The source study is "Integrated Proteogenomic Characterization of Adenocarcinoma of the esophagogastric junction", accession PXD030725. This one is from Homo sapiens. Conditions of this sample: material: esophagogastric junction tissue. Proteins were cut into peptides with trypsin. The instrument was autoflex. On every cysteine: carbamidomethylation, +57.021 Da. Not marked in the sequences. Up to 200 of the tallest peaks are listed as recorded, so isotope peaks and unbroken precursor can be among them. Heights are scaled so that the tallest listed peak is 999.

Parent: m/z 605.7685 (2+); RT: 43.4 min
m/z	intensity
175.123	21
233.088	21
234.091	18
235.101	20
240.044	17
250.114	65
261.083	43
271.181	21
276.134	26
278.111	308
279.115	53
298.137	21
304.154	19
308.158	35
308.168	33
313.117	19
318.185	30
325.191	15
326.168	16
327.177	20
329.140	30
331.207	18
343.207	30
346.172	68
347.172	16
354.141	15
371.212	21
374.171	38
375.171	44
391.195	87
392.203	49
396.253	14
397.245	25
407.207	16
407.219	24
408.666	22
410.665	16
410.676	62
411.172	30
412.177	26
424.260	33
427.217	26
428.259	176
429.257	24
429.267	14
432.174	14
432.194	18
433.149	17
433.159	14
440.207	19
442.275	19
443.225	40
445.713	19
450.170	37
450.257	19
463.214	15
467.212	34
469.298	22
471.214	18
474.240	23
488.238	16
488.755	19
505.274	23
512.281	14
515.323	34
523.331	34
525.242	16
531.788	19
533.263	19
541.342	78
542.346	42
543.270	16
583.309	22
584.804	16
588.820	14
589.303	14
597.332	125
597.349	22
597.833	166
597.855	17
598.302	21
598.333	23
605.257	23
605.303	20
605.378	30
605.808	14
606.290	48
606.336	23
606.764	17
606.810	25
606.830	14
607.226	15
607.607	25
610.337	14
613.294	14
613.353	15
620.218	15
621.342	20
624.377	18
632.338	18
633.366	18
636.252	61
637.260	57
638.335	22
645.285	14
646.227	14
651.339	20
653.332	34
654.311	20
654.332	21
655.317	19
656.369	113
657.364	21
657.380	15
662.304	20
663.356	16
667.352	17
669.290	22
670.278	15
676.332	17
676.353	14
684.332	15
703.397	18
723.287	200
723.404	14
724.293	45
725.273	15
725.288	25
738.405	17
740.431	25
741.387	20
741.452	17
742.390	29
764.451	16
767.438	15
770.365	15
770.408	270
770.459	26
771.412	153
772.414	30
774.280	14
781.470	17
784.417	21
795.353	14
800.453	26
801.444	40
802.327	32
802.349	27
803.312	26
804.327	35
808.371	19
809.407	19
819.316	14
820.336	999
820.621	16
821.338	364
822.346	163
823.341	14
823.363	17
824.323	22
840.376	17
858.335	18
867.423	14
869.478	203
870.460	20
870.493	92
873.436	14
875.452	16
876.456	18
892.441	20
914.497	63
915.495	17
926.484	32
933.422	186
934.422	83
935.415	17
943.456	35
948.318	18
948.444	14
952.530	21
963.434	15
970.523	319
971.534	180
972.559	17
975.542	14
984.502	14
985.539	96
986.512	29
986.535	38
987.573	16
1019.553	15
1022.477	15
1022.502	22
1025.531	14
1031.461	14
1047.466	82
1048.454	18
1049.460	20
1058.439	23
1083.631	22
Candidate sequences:
- YNLPSWCDR, confident
Modifications: only the fixed ones
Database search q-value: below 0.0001
From protein: Phosphatidylinositol 3,4,5-trisphosphate 5-phosphatase 1 (INPP5D, Q92835)
Protein positions: 666-674
Observed mass: 1209.522 Da
Order taken from the database: C7-R9
Annotated peaks: 250.114 (a2), 261.083 (b2-NH3), 278.111 (b2), 279.115 (b2 isotope), 374.171 (b3-NH3), 391.195 (b3), 410.676 (y6 2+), 433.149 (y3-NH3), 450.170 (y3), 467.212 (y7 2+), 471.214 (b4-NH3), 488.238 (b4), 636.252 (y4), 646.227 (internal PSWCD), 723.287 (y5), 724.293 (y5 isotope), 802.327 (y6-H2O), 803.312 (y6-NH3), 820.336 (y6), 821.338 (y6 isotope), 822.346 (y6 2nd isotope), 823.341 (y6 3rd isotope), 933.422 (y7), 934.422 (y7 isotope), 1047.466 (y8)